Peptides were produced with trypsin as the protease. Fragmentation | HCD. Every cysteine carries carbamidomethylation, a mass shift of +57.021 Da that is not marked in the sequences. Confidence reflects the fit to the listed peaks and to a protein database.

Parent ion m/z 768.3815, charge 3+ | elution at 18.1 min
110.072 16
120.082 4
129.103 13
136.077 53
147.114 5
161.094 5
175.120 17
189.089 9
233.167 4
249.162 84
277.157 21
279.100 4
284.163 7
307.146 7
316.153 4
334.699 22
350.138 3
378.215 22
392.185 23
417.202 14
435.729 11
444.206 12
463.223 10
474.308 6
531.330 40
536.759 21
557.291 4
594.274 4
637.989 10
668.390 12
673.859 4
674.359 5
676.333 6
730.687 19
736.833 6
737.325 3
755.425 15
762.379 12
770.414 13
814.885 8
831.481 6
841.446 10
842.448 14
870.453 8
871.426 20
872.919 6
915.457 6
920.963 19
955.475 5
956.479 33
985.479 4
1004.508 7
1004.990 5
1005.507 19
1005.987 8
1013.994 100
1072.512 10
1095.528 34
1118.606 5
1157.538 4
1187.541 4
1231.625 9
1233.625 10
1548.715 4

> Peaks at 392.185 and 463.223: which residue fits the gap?
The peaks are 71.038 apart, matching alanine (A) with residue mass 71.037.

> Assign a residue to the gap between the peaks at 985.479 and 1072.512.
The distance between the peaks is 87.033, which fits the residue mass of serine (S), 87.032.

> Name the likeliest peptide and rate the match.
LYDAVLRGPMDSDDSHGSVLR, near certain, 99%

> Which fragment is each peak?
175.120 y_1, 474.308 y_4, 531.330 y_5, 668.390 y_6, 334.699 y_6²⁺, 755.425 y_7, 378.215 y_7²⁺, 870.453 y_8, 435.729 y_8²⁺, 985.479 y_9, 1072.512 y_10, 536.759 y_10²⁺, 1187.541 y_11, 594.274 y_11²⁺, 736.833 y_14²⁺, 814.885 y_15²⁺, 871.426 y_16²⁺, 920.963 y_17²⁺, 956.479 y_18²⁺, 637.989 y_18³⁺, 1013.994 y_19²⁺, 676.333 y_19³⁺, 1095.528 y_20²⁺, 730.687 y_20³⁺, 277.157 b_2, 392.185 b_3, 463.223 b_4, 831.481 b_7, 1231.625 b_11, 1548.715 b_14, 1004.990 y_19-H2O²⁺, 249.162 a_2, 762.379 p-H2O³⁺, 279.100 YD internal, 350.138 YDA internal, 110.072 immonium H, 136.077 immonium Y
Further peaks fit a co-eluting peptide: TSLDLYANVIHCK (2+, m/z 767.40): 147.114 y_1, 189.089 b_2, 307.146 y_2, 417.202 b_4, 444.206 y_3, 557.291 y_4, 841.446 y_7, 1004.508 y_8